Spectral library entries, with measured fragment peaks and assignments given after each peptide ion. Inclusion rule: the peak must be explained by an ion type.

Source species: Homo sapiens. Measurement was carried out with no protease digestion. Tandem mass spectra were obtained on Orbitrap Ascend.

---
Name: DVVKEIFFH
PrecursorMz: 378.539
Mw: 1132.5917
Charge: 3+
m_z: [110.071,120.081,156.077,187.108,215.105,215.139,228.171,243.135,285.135,303.145,357.215,372.190,390.202,450.214,460.255,553.299,563.301,571.308,674.331,692.342,820.438]
y: [20.9,65.2,54.4,100.0,4.0,7.9,11.1,7.4,14.6,21.7,4.9,3.6,6.1,16.2,4.3,4.5,8.7,7.6,10.2,36.4,31.5]
ion: ["imm. H","imm. F","y1","a2","b2","internal EI-28","internal VK","internal EI","y2-18","y2","internal VKE","internal EIF-18","internal EIF","y3","y7^2","b5-18","y4","b5","y5-18","y5","y6"]
How sure: 99%